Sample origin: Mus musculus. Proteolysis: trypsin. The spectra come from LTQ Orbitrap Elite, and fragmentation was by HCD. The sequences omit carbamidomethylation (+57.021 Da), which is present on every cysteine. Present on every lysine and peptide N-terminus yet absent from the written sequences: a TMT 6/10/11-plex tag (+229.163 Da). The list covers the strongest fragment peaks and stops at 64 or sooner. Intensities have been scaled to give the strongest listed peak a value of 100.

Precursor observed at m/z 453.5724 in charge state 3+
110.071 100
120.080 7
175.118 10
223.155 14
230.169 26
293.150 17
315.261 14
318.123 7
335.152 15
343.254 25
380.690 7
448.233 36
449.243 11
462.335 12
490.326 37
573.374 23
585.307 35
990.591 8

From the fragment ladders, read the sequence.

The precursor ion at m/z 453.5724 carries charge 3+, so its neutral mass is 1357.695 Da.

y series from the C-terminal end, starting value H2O + H+ (19.018):
y1 175.118: +156.100 = R
y2 335.152: +160.034 = C(+57.02)
y3 448.233: +113.081 = L/I
y4 585.307: +137.074 = H
The gap from the last y ion to the whole peptide (MH+) is 773.40, which corresponds to a gap of unknown composition

b ladder, read from the N-terminal end, beginning with a proton (1.007):
b1 343.254: +342.247 = L/I with the terminal +229.16
b2 490.326: +147.072 = F

The complement of y 585.307 lies 284.08 from b 490.326: a gap that may be H + M(+15.99) (this step gives no order)

What the steps support is LF(284.08 Da)HLCR; they leave the rest open. L stands for leucine or isoleucine, which have the same mass.

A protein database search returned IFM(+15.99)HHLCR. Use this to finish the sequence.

- M(+15.99)H: calculated 284.094, observed 284.08
Peptide mass: 1357.695 Da (calculated).

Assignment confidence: 0.99
Fragment ions: 110.071: imm H; 120.080: imm F; 175.118: y1; 230.169: whole tag; 293.150: y4^2; 315.261: a1; 318.123: y2-NH3; 335.152: y2; 343.254: b1; 448.233: y3; 449.243: y3 iso1; 462.335: a2; 490.326: b2; 585.307: y4